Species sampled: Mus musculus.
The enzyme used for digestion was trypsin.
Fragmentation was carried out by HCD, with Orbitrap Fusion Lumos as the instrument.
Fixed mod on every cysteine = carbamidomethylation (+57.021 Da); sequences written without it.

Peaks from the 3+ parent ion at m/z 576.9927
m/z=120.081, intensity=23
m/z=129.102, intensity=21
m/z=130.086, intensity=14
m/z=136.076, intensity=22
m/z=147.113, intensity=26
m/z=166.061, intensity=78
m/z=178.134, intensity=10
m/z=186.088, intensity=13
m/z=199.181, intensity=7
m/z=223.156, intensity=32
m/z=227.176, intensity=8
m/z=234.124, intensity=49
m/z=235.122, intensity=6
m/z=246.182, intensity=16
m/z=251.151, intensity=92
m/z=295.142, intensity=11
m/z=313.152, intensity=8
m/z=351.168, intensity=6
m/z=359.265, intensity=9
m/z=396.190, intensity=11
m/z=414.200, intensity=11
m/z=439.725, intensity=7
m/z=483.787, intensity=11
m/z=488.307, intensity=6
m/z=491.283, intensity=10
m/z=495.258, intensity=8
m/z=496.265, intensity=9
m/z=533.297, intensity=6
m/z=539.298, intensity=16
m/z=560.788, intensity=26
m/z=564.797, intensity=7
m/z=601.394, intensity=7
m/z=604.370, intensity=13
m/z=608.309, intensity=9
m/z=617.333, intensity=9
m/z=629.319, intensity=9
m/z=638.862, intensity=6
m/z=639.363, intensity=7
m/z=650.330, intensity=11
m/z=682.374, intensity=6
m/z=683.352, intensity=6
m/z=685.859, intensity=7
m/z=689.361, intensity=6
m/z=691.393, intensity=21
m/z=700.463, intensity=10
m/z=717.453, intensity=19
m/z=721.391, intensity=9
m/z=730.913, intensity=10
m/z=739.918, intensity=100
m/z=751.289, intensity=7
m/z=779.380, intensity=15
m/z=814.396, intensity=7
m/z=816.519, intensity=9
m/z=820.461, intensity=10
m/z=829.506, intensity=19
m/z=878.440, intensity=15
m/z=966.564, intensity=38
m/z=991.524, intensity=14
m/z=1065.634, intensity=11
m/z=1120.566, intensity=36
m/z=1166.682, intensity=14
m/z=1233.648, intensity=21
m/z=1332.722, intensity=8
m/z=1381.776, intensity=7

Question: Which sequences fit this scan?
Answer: IHPSQTVHEVLELVK [0.99]

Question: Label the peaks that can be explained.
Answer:
129.102	y1-H2O
130.086	y1-NH3
147.113	y1
223.156	a2
235.122	internal-HP
246.182	y2
251.151	b2
295.142	internal-PSQ-H2O
313.152	internal-PSQ
359.265	y3
414.200	internal-PSQT
483.787	y8^2
488.307	y4
539.298	y14^3
564.797	b10^2
601.394	y5
639.363	y11-NH3^2
650.330	internal-PSQTVH
685.859	b12^2
691.393	y12^2
700.463	y6
730.913	y13-H2O^2
739.918	y13^2
829.506	y7
966.564	y8
1065.634	y9
1166.682	y10
1381.776	y12
Probably co-isolated: CEFQDAYVLLSEKK, 3+, precursor 577.29. Ions: y4 491.283, y5 604.370, y6 717.453, y7 816.519